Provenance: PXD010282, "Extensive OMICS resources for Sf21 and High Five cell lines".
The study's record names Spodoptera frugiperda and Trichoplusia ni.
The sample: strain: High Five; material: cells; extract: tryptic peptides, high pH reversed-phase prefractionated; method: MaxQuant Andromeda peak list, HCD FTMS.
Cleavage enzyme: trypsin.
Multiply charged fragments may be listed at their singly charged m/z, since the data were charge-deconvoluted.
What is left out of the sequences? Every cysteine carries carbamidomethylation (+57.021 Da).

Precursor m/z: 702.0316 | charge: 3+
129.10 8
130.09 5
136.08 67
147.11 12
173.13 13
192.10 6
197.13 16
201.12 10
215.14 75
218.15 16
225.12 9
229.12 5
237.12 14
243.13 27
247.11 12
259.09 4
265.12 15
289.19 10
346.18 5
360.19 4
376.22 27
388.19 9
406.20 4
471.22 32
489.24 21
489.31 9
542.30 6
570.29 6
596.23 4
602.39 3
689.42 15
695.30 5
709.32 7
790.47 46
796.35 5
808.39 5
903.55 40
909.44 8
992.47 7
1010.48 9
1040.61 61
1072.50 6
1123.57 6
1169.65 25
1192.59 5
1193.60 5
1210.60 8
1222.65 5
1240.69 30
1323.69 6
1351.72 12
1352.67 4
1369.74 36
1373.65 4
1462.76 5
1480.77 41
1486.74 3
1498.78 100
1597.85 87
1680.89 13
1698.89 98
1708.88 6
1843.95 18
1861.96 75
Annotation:
147.11 y1 +K
218.15 y2 +A
289.19 y3 +A
376.22 y4 +S
489.31 y5 +I
602.39 y6 +L
689.42 y7 +S
790.47 y8 +T
903.55 y9 +L
1040.61 y10 +H
1169.65 y11 +E
1240.69 y12 +A
1369.74 y13 +E
1498.78 y14 +E
1597.85 y15 +V
1698.89 y16 +T
1861.96 y17 +Y
243.13 b2 +EL
406.20 b3 +Y
129.10 y1-H2O
130.09 y1-NH3
201.12 y2-NH3
1351.72 y13-H2O
1480.77 y14-H2O
1680.89 y16-H2O
1843.95 y17-H2O
225.12 b2-H2O
388.19 b3-H2O
489.24 b4-H2O
215.14 a2
229.12 internal VE
237.12 internal YT-CO
247.11 internal YT-H2O
259.09 internal EE
265.12 internal YT
136.08 imm(Y)
Possible identities:
1) ELYTVEEAEHLTSLISAAK (prob. 0.99)
Elemental formula: C93H150N22O33
Theoretical neutral mass: 2103.0736 Da
Precursor mass error: -0.3 ppm
Explained intensity: 84%
Backbone bonds with an ion: 17 of 18
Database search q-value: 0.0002
Measured neutral mass: 2103.073 Da